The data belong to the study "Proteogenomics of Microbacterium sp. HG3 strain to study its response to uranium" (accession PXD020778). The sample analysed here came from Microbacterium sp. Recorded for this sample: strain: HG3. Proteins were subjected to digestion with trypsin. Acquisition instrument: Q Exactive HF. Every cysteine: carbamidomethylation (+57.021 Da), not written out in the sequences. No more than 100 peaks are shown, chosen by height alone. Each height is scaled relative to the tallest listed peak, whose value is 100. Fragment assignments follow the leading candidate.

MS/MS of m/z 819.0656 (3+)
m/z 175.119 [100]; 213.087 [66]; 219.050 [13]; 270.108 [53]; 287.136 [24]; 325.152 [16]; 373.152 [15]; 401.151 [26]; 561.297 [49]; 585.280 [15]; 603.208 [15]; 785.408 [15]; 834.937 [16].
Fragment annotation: 175.119 -> y1, 213.087 -> internal DP, 270.108 -> internal PDG, 401.151 -> internal PDGM, 561.297 -> y5, 603.208 -> b6, 785.408 -> y14^2+, 834.937 -> y15^2+
Matches: {"SDPDGMLAVPVETVPRDDASIDR": 0.60}